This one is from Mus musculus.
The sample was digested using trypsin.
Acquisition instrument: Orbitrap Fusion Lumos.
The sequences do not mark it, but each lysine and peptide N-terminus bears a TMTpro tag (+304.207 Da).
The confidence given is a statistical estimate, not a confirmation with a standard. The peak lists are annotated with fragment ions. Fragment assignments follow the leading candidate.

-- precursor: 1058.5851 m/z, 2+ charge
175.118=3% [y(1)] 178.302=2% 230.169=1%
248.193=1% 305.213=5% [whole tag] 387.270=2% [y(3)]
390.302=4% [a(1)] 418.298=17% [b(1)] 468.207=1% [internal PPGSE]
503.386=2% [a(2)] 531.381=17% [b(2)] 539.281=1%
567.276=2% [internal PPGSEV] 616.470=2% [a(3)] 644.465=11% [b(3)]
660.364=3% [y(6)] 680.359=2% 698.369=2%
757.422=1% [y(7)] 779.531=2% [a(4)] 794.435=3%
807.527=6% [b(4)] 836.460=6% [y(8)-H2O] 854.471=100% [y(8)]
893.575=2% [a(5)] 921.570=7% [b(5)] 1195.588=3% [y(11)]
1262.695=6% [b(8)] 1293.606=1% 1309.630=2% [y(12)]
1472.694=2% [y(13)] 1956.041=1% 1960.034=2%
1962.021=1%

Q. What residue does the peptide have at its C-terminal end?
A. Residue: arginine (R).

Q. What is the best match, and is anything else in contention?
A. LLIYNPEDPPGSEVLR, 0.99

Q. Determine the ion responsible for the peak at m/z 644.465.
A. The annotation at m/z 644.465 is b(3), which stands for the first 3 residues (LLI), charge 1+.

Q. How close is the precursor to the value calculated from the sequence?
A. From the calculated m/z, 1058.5841, an error of +0.9 ppm follows.

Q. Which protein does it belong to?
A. Serum paraoxonase/lactonase 3 (Pon3, Q62087), residues 290 to 305.